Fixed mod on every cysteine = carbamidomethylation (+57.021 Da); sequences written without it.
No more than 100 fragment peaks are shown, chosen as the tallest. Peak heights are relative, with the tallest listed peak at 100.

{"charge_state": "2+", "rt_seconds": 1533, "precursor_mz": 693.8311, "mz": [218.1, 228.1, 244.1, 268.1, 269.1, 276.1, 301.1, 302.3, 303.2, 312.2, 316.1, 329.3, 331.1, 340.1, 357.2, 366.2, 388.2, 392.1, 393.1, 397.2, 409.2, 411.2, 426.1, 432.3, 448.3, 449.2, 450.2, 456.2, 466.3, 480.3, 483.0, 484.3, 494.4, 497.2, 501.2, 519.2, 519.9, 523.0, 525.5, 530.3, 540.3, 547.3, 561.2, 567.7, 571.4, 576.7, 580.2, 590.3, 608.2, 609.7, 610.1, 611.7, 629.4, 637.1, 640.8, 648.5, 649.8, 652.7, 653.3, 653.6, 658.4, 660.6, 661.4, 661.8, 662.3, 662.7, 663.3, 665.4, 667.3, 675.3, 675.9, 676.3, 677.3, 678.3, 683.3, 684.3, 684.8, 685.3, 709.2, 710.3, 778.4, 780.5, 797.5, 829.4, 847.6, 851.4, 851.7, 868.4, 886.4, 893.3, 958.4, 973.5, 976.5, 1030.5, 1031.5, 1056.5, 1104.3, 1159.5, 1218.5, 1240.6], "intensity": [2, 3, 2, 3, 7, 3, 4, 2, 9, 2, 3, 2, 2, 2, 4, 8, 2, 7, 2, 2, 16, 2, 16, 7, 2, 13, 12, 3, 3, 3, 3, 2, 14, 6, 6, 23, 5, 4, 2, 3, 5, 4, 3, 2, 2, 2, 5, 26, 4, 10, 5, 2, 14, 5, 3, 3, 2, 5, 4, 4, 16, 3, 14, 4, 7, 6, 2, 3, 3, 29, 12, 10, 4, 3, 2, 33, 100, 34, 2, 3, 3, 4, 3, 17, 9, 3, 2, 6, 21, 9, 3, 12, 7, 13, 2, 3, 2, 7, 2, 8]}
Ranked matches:
#1 LNEGSGPAAASEQR, secure
Mods: none
Chemical formula: C55H91N19O23
Calculated mass: 1385.6535 Da
Backbone bonds with an ion: 10 of 13
Protein: non-specific serine/threonine protein kinase (AB1Y20_016861, A0AB34I977)
Position in protein: 22-35
Protein's organism: Prymnesium parvum
Neutral mass: 1385.648 Da
Stretches of unproven order: L1-N2, P7-A8, Q13-R14
Peak annotations:
303.2  y2
432.3  y3
519.2  y4
590.3  y5
661.4  y6
829.4  y8
886.4  y9
973.5  y10
1030.5  y11
1159.5  y12
228.1  b2
357.2  b3
797.5  b9
340.1  b3-NH3
397.2  b4-NH3
540.3  b6-H2O
851.4  b10-NH3
329.3  a3
530.3  a6
1056.5  a12
684.8  precursor-H2O^2
1031.5  y11 13C

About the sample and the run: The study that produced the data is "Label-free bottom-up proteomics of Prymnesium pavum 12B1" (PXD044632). Source organism: Prymnesium parvum. The sample: strain: 12B1; material: lyophilized cell pellet; extract: tryptic peptides (urea/SDS lysate). The digestion used trypsin. Instrument: Orbitrap Fusion (fragmentation by CID). MS2 resolution: low (0.5 m/z tolerance).